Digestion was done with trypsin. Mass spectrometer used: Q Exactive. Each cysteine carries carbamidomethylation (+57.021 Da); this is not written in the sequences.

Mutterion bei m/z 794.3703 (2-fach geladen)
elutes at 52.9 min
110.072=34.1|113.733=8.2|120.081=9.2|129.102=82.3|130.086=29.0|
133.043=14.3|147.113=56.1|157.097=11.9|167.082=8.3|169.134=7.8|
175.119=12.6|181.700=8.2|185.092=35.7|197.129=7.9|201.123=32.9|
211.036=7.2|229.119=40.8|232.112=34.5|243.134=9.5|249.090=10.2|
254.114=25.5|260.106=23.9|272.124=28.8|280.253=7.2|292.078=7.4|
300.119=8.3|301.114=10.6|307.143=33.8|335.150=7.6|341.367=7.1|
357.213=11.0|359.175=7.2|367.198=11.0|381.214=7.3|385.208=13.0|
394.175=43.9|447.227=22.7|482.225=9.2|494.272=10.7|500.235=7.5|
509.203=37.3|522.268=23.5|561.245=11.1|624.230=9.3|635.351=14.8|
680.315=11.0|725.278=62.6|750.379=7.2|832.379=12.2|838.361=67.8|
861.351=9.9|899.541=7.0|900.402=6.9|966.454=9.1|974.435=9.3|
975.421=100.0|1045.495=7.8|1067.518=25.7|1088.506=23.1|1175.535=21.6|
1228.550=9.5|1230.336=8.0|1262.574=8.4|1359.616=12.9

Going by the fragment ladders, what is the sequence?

The precursor ion (m/z 794.3703, charge 2+) has a neutral mass of 1586.726 Da.

y ladder (C-terminus first), start = water + proton (19.018):
y1 147.113: +128.095 = K
y2 307.143: +160.030 = C(+57.02)
y3 394.175: +87.032 = S
y4 509.203: +115.028 = D
y5 624.230: +115.027 = D
y6 725.278: +101.048 = T
y7 838.361: +113.083 = L/I
y8 975.421: +137.060 = H
y9 1088.506: +113.085 = L/I
y10 1175.535: +87.029 = S
y11 1262.574: +87.039 = S
y12 1359.616: +97.042 = P
Delta mass, final y ion to intact peptide (MH+): 228.12 = a gap that could be D + L/I, or E + V

b-ion ladder, read starting at the N-terminus, from a single proton (1.007):
b2 229.119: +228.112 = a gap that could be D + L/I, or E + V, or M + P
b? 500.235: +271.116 = a gap that could be D + R
b? 750.379: +250.144 = a gap that could be H + L/I

Reading, N- to C-terminus: <228.112>PSSLHLTDDSCK (unresolved stretches are given as masses). Leu and Ile weigh the same, so both are written L.

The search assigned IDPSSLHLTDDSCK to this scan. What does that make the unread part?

228.112 = ID (calculated 228.111)
The peptide's calculated mass is 1586.725 Da.

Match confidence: 99%
Matched peaks: [(147.11, "y1"), (307.14, "y2"), (394.18, "y3"), (509.20, "y4"), (624.23, "y5"), (725.28, "y6"), (838.36, "y7"), (975.42, "y8"), (1088.51, "y9"), (1175.54, "y10"), (1262.57, "y11"), (1359.62, "y12"), (680.32, "y12 2+"), (229.12, "b2"), (500.24, "b5"), (750.38, "b7"), (129.10, "y1-H2O"), (130.09, "y1-NH3"), (482.23, "b5-H2O"), (201.12, "a2"), (157.10, "int PS-CO"), (167.08, "int PS-H2O"), (185.09, "int PS"), (254.11, "int PSS-H2O"), (272.12, "int PSS"), (300.12, "int DPS"), (385.21, "int PSSL"), (522.27, "int PSSLH"), (635.35, "int PSSLHL"), (110.07, "Imm-H"), (133.04, "Imm-C(cam)")]